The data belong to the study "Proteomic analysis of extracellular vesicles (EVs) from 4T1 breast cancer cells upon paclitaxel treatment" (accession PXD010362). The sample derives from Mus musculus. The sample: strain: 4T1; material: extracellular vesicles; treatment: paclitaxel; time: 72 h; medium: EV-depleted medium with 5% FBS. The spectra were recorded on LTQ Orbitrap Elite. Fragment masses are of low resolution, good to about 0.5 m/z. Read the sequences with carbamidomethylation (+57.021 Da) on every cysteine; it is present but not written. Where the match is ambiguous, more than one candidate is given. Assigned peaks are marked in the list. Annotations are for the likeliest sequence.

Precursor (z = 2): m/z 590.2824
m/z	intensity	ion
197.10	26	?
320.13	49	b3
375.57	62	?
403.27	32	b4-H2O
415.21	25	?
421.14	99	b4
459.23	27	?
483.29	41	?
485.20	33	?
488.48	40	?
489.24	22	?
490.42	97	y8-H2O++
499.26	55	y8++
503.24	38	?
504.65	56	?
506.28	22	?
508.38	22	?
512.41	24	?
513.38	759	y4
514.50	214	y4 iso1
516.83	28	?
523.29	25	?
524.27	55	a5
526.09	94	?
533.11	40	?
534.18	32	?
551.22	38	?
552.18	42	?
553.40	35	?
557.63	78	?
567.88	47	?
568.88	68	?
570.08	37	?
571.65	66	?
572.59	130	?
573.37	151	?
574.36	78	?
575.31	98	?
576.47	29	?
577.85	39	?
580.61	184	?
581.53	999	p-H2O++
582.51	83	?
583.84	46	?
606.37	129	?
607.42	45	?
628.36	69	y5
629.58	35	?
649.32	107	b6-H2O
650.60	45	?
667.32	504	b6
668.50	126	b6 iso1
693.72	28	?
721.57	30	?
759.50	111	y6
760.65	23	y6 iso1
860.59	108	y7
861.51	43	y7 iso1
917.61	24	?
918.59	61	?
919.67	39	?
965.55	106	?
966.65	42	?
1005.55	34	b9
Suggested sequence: [Ammonia-loss]-QAHTMDPQLR [99%]
PTMs: ammonia loss on the N-terminus
Matched intensity: 58%
From protein: Fatty acid synthase (Fasn, P19096)
Protein positions: 71-80
Species: Mus musculus
Precursor neutral mass: 1178.550 Da
Order not fixed by the main ion series: Q1-A2, P7-L9